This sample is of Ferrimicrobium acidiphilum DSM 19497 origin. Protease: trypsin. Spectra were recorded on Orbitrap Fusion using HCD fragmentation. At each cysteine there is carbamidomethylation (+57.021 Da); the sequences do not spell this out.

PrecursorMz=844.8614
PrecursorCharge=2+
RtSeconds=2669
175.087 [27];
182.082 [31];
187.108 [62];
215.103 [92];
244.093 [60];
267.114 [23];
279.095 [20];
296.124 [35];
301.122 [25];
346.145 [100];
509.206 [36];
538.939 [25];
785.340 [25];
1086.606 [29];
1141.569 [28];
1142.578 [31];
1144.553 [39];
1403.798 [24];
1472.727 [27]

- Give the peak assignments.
  182.082 (y1); 187.108 (a2); 215.103 (b2); 244.093 (internal NE); 279.095 (y2-NH3); 296.124 (y2); 346.145 (b3); 509.206 (b4)

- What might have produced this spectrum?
  DVMYYLTTYNENY (0.99)

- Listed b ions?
  b2, b3 and b4.

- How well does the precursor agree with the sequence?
  Theoretical m/z = 844.8611, thus error = +0.4 ppm.

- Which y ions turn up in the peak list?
  y1 and y2.

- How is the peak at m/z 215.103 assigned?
  The peak at m/z 215.103 is assigned to b2, which represents the first 2 residues (DV), charge 1+.